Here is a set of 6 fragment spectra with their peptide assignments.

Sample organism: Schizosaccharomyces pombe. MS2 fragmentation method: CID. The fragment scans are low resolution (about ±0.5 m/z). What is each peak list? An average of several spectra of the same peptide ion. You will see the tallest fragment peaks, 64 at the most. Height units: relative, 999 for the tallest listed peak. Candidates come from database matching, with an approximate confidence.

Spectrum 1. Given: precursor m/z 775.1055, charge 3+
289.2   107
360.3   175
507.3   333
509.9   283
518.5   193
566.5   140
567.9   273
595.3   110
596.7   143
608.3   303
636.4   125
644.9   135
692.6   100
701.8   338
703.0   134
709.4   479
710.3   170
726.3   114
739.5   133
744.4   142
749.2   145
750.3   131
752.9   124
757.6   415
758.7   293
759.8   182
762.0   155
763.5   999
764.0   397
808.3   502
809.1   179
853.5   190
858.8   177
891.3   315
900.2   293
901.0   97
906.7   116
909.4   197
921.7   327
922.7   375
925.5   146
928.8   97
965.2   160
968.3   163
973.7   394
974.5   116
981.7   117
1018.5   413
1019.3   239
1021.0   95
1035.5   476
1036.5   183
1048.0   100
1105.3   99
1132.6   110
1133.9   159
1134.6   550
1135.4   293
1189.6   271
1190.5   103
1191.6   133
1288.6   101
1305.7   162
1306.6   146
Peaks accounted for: y2 at 289.2, y3 at 360.3, y4 at 507.3, y9++ at 509.9, b10++ at 567.9, y11++ at 595.3, b11++ at 596.7, y5 at 608.3, y12++ at 644.9, b13++ or y13++ at 701.8, y6 at 709.4, y7 or b15++ at 808.3, b16++ at 858.8, b17-H2O++ at 900.2, b17++ at 909.4, y8 at 921.7, b8 at 922.7, b18-H2O++ at 973.7, y9 at 1018.5, b9 at 1035.5, b9 iso1 at 1036.5, y10 at 1132.6, b10 at 1134.6, b10 iso1 at 1135.4, y11 at 1189.6, y11 iso1 at 1190.5, b11 at 1191.6, y12 at 1288.6, b12 at 1305.7, b12 iso1 at 1306.6
Proposed peptide: LPELQELVLVGNPIVTTFANR
Chance of being right: 99%
Bond coverage: 11 of 20

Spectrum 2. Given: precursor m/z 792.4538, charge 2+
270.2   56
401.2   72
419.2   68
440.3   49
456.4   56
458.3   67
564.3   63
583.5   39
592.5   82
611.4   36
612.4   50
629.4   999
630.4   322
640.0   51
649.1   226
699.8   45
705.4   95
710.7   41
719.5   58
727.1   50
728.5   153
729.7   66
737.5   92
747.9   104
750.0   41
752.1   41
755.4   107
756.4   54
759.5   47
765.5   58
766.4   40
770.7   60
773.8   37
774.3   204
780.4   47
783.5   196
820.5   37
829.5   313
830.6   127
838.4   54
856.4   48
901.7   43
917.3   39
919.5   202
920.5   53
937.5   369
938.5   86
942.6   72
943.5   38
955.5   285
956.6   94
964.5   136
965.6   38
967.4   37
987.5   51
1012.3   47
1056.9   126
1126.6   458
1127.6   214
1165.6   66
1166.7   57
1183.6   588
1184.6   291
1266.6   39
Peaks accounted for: b3-H2O at 270.2, y4 at 419.2, b5-H2O at 440.3, b5 at 458.3, y12++ at 592.5, y6-H2O at 611.4, y6-NH3 at 612.4, y6 at 629.4, y6 iso1 at 630.4, y13++ at 649.1, y14++ at 705.4, y7 at 728.5, b8-H2O at 737.5, b8 at 755.4, b8 iso1 at 756.4, p-H2O++ at 783.5, y8 at 829.5, y8 iso1 at 830.6, b9-H2O at 838.4, b9 at 856.4, b10-H2O at 937.5, b10-H2O iso1 at 938.5, y9 at 942.6, y9 iso1 at 943.5, b10 at 955.5, b10 iso1 at 956.6, y11 at 1126.6, y11 iso1 at 1127.6, y12 at 1183.6, y12 iso1 at 1184.6, b13 at 1266.6
Proposed peptide: SSLIGPSLTVPITNGK
Chance of being right: 99%
Bond coverage: 10 of 15

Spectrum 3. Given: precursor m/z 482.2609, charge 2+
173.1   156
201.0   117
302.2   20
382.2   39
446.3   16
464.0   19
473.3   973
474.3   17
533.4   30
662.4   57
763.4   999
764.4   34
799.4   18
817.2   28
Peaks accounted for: a2 at 173.1, b2 at 201.0, b3 at 302.2, y6++ at 382.2, y3 at 446.3, p-H2O++ at 473.3, y4 at 533.4, y5 at 662.4, y6 at 763.4, y6 iso1 at 764.4, b7-H2O at 799.4
Proposed peptide: SITESWLK
Chance of being right: 99%
Bond coverage: 4 of 7

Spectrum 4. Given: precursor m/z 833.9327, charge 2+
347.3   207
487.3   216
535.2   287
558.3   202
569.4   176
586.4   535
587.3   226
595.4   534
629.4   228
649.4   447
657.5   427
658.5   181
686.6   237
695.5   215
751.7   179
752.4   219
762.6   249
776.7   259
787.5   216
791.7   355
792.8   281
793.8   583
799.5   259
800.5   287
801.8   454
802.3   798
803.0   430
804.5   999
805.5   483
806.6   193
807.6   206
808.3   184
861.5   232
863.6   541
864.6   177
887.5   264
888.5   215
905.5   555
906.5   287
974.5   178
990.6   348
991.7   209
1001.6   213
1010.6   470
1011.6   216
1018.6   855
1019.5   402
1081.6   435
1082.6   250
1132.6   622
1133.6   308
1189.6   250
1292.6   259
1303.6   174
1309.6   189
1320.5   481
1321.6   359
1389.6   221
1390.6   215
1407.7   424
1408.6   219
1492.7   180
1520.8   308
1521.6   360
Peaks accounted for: y3 at 347.3, b4 at 487.3, b5-NH3 at 569.4, b5 at 586.4, b5 iso1 at 587.3, b11++ at 595.4, a6 at 629.4, y6 at 649.4, b6 at 657.5, b6 iso1 at 658.5, y7 at 762.6, b7-NH3 at 787.5, b7 at 804.5, b7 iso1 at 805.5, y8 at 863.6, y8 iso1 at 864.6, b8-H2O at 887.5, b8 at 905.5, b8 iso1 at 906.5, b9-NH3 at 1001.6, y9 at 1010.6, y9 iso1 at 1011.6, b9 at 1018.6, b9 iso1 at 1019.5, y10 at 1081.6, y10 iso1 at 1082.6, b10 at 1132.6, b10 iso1 at 1133.6, b11 at 1189.6, b12-NH3 at 1303.6, y12 at 1309.6, b13 at 1407.7, b13 iso1 at 1408.6, b14 at 1520.8
Proposed peptide: NSREVAFTINGMSLK
Chance of being right: 99%
Bond coverage: 12 of 14

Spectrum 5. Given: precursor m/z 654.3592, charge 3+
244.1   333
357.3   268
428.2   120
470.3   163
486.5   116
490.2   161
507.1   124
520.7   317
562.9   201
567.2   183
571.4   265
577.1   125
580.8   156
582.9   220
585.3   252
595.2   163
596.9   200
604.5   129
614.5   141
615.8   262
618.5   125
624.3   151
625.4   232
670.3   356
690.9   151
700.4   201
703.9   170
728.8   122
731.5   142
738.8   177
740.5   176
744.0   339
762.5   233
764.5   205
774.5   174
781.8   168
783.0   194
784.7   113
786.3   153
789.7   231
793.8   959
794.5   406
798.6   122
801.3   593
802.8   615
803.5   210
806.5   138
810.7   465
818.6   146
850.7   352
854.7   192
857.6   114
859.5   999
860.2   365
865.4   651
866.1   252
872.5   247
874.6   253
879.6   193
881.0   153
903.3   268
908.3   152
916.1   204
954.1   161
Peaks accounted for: y2 at 244.1, y3 at 357.3, y4 at 470.3, y5 at 571.4, b10++ at 580.8, b5 at 604.5, y6 at 700.4, b7 at 774.5, b14-H2O++ at 793.8, y7 at 801.3, b14++ at 802.8, b15-H2O++ at 850.7, b15++ at 859.5, y8 at 872.5, b16++ at 908.3
Proposed peptide: LTEIFGLEWATETIIPK
Chance of being right: 99%
Bond coverage: 10 of 16

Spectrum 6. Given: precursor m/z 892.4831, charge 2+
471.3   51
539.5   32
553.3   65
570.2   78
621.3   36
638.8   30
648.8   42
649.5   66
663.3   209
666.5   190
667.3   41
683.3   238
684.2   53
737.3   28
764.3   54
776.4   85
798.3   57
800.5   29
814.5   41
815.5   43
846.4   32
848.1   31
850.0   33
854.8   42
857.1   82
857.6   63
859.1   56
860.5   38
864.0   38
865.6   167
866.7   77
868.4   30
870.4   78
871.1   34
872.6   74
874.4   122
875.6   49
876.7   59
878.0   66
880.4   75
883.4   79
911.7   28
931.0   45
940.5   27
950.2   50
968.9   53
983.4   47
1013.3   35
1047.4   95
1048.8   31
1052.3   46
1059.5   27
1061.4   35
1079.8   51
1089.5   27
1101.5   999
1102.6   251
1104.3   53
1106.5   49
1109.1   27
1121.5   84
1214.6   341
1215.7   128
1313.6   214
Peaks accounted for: b5-NH3 at 553.3, b5 at 570.2, y5 at 663.3, b6 at 683.3, b6 iso1 at 684.2, y6 at 776.4, y7-NH3 at 874.4, y7-NH3 iso1 at 875.6, y9 at 1101.5, y9 iso1 at 1102.6, b10 at 1121.5, y10 at 1214.6, y10 iso1 at 1215.7, y11 at 1313.6
Proposed peptide: NENIVLPLDIPLYDR
Chance of being right: 90%
Bond coverage: 5 of 14